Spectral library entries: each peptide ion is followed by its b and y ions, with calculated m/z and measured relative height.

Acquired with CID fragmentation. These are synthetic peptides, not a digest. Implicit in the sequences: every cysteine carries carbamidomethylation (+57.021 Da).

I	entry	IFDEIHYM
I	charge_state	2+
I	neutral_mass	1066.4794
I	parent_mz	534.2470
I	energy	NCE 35
261.160; 24 <b2>
313.122; 4 <y2>
376.187; 6 <b3>
450.181; 9 <y3>
459.721; 8 <b7^2+>
477.705; 5 <y7^2+>
505.229; 9 <b4>
563.265; 9 <y4>
618.313; 3 <b5>
692.307; 8 <y5>
755.372; 5 <b6>
807.334; 100 <y6>
918.436; 4 <b7>
954.403; 13 <y7>
END

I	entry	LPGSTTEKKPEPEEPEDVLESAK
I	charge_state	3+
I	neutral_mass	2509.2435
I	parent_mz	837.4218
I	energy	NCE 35
305.182; 10 <y3>
434.225; 7 <y4>
456.245; 5 <b5>
471.766; 5 <b9^2+>
494.253; 10 <y9^2+>
520.293; 7 <b10^2+>
547.309; 7 <y5>
557.293; 2 <b6>
558.775; 5 <y10^2+>
584.814; 24 <b11^2+>
623.296; 5 <y11^2+>
633.340; 5 <b12^2+>
646.377; 26 <y6>
671.822; 71 <y12^2+>
686.336; 12 <b7>
697.862; 19 <b13^2+>
736.344; 10 <y13^2+>
761.404; 19 <y7>
762.383; 79 <b14^2+>
784.870; 26 <y14^2+>
810.909; 19 <b15^2+>
814.430; 31 <b8>
848.917; 7 <y15^2+>
875.431; 7 <b16^2+>
890.447; 5 <y8>
912.965; 40 <y16^2+>
932.944; 10 <b17^2+>
942.525; 24 <b9>
977.486; 10 <y17^2+>
982.478; 24 <b18^2+>
987.499; 100 <y9>
1028.010; 17 <y18^2+>
1039.578; 12 <b10>
1078.534; 62 <y19^2+>
1103.542; 29 <b20^2+>
1116.542; 31 <y10>
1122.050; 17 <y20^2+>
1147.058; 12 <b21^2+>
1150.561; 69 <y21^2+>
1168.621; 29 <b11>
1182.576; 12 <b22^2+>
1199.087; 31 <y22^2+>
1245.584; 7 <y11>
1342.637; 40 <y12>
1394.716; 2 <b13>
1523.759; 5 <b14>
1568.733; 7 <y14>
END

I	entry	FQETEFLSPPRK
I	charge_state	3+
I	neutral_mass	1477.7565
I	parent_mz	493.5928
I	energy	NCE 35
249.163; 5 <y4^2+>
276.134; 26 <b2>
292.679; 7 <y5^2+>
349.221; 2 <y6^2+>
400.267; 3 <y3>
405.177; 5 <b3>
422.756; 6 <y7^2+>
487.277; 2 <y8^2+>
497.319; 6 <y4>
537.801; 11 <y9^2+>
584.352; 16 <y5>
602.322; 100 <y10^2+>
635.267; 1 <b5>
666.833; 23 <b11^2+>
697.436; 2 <y6>
782.336; 7 <b6>
895.420; 2 <b7>
END

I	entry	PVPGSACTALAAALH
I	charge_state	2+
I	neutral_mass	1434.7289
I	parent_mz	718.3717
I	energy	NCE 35
620.311; 100 <y13^2+>
1085.541; 1 <y11>
1239.615; 4 <y13>
1280.667; 2 <b14>
END

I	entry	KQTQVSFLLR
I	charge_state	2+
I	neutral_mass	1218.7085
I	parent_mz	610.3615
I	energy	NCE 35
175.119; 3 <y1>
257.161; 8 <b2>
288.203; 5 <y2>
358.208; 4 <b3>
401.287; 11 <y3>
410.222; 3 <b7^2+>
482.285; 1 <y8^2+>
486.267; 1 <b4>
546.314; 16 <y9^2+>
548.355; 12 <y4>
585.336; 9 <b5>
635.388; 51 <y5>
672.367; 3 <b6>
734.456; 29 <y6>
819.436; 11 <b7>
862.515; 30 <y7>
932.520; 4 <b8>
963.562; 100 <y8>
1045.604; 8 <b9>
1091.621; 66 <y9>
END

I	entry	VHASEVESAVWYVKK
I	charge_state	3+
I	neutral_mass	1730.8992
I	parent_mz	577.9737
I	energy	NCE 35
237.135; 19 <b2>
275.208; 2 <y2>
308.172; 4 <b3>
362.213; 3 <y5^2+>
374.276; 2 <y3>
376.682; 1 <b7^2+>
395.204; 1 <b4>
411.747; 4 <y6^2+>
420.198; 2 <b8^2+>
447.266; 7 <y7^2+>
455.717; 1 <b9^2+>
490.782; 7 <y8^2+>
505.251; 2 <b10^2+>
524.246; 3 <b5>
537.340; 9 <y4>
555.303; 4 <y9^2+>
604.837; 3 <y10^2+>
623.315; 4 <b6>
669.359; 4 <y11^2+>
679.822; 4 <b12^2+>
712.875; 16 <y12^2+>
723.419; 18 <y5>
729.357; 2 <b13^2+>
748.393; 100 <y13^2+>
752.357; 5 <b7>
793.404; 2 <b14^2+>
816.923; 2 <y14^2+>
822.487; 8 <y6>
839.389; 1 <b8>
893.524; 4 <y7>
910.427; 7 <b9>
980.556; 4 <y8>
1009.495; 4 <b10>
END

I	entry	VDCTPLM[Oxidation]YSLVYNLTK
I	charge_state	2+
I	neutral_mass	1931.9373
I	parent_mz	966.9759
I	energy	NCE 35
361.245; 3 <y3>
375.133; 3 <b3>
475.287; 14 <y4>
476.181; 10 <b4>
573.234; 1 <b5>
624.321; 1 <y10^2+>
638.351; 45 <y5>
686.318; 3 <b6>
737.419; 19 <y6>
779.913; 16 <y13^2+>
833.353; 11 <b7>
850.503; 12 <y7>
859.928; 28 <y14^2+>
917.442; 11 <y15^2+>
937.535; 31 <y8>
996.417; 5 <b8>
1083.448; 6 <b9>
1100.599; 28 <y9>
1196.533; 9 <b10>
1247.634; 20 <y10>
1295.601; 23 <b11>
1360.718; 4 <y11>
1457.771; 100 <y12>
1458.664; 68 <b12>
1558.819; 12 <y13>
1572.707; 2 <b13>
1685.791; 5 <b14>
1786.839; 3 <b15>
END

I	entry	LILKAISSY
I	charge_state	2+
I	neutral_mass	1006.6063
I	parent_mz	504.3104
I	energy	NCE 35
182.081; 15 <y1>
227.175; 32 <b2>
269.113; 11 <y2>
340.259; 4 <b3>
356.145; 25 <y3>
413.773; 3 <b8^2+>
468.354; 3 <b4>
469.229; 3 <y4>
539.392; 3 <b5>
540.266; 3 <y5>
652.476; 41 <b6>
668.361; 10 <y6>
739.508; 12 <b7>
781.445; 100 <y7>
826.540; 19 <b8>
894.529; 1 <y8>
END

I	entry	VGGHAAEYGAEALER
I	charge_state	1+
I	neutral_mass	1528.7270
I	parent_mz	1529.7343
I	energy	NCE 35
488.283; 20 <y4>
493.252; 4 <b6>
617.325; 2 <y5>
622.294; 11 <b7>
688.362; 4 <y6>
745.384; 8 <y7>
785.358; 22 <b8>
842.379; 12 <b9>
908.447; 78 <y8>
913.416; 22 <b10>
1037.490; 6 <y9>
1042.459; 37 <b11>
1108.527; 12 <y10>
1113.496; 45 <b12>
1179.564; 13 <y11>
1226.580; 42 <b13>
1316.623; 16 <y12>
1355.623; 100 <b14>
1373.644; 55 <y13>
1430.666; 3 <y14>
END